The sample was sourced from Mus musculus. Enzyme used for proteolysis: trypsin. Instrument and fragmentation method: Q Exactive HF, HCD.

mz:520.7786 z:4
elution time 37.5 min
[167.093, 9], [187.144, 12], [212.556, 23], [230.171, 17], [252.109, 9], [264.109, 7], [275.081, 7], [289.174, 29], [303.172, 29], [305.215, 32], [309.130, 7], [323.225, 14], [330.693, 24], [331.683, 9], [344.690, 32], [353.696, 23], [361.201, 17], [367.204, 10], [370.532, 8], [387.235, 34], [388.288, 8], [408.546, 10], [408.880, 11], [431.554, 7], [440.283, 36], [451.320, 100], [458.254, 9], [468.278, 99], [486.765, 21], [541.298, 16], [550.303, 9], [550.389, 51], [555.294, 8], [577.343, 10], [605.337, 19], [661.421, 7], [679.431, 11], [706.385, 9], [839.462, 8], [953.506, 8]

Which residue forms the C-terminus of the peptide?
It is lysine (K).

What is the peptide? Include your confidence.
{"(tmtpro)-YHTINGHNC(cam)EVK(tmtpro)": "99%"}

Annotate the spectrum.
y1 = 451.320, b1 = 468.278, y2 = 550.389, a1 = 440.283, b3-H2O^2+ = 344.690, intact tag = 305.215, b2^2+ = 303.172, b3^2+ = 353.696, b6-H2O^2+ = 486.765, b2 = 605.337, y3 = 679.431, a2 = 577.343, b5-H2O^2+ = 458.254, internal-HN = 252.109, b3 = 706.385, b7-H2O^2+ = 555.294, y5 = 953.506, y4 = 839.462, y3-H2O = 661.421, internal-NC(cam) = 275.081, internal-NGH = 309.130

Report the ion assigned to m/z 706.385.
m/z 706.385 is identified as b3, representing the first 3 residues (YHT), charge 1+.

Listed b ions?
b1, b2 and b3.

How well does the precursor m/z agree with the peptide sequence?
A theoretical m/z of 520.7777 puts the error at +1.7 ppm.